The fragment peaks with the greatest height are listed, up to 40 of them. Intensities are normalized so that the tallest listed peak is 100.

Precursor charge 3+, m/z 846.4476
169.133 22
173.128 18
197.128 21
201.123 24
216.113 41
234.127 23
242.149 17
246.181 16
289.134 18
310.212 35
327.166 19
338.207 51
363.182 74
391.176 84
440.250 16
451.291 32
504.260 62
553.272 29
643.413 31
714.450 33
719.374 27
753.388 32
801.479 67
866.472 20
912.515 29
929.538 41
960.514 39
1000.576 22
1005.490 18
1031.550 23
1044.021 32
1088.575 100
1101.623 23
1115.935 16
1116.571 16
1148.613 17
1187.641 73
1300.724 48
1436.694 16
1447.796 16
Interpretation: [Gln->pyro-Glu]-QLILSSLLHC[Carbamidomethyl]C[Carbamidomethyl]QTAQSAGVQLVK (90%)
PTMs: cyclisation to pyroglutamate on the N-terminus, carbamidomethylation on C10 and carbamidomethylation on C11 | Precursor error: +2.7 ppm | Matched intensity: 35% | Bonds covered: 10 of 22 | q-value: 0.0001 | Protein: HEAT repeat-containing protein 1 homolog (Heatr1, Q9VM75) | Organism: Drosophila melanogaster | Stretches of unproven order: Q1-I3, S5-C10, C11-Q12, G18-L21, V22-K23
Assigned peaks:
| m/z | ion |
|---|---|
| 197.128 | a2 |
| 246.181 | y2 |
| 310.212 | a3 |
| 338.207 | b3 |
| 451.291 | b4 |
| 643.413 | y6 |
| 714.450 | y7 |
| 801.479 | y8 |
| 912.515 | y9-17 |
| 929.538 | y9 |
| 1000.576 | y10 |
| 1044.021 | y19^2 |
| 1101.623 | y11 |
| 1148.613 | b10 |
| 1436.694 | b12 |

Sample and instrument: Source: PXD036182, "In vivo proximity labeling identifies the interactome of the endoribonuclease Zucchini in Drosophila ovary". Sample from Drosophila melanogaster. TurboID proximity labeling in Drosophila ovaries was used to map the proximal proteome of the piRNA biogenesis endoribonuclease Zucchini (Zuc). Biotinylated peptides from ovaries expressing Zuc-TurboID were compared with a control TurboID construct, here a nuclear export signal (NES) TurboID. The protease here was trypsin. Instrument: Orbitrap Eclipse; fragmentation: HCD.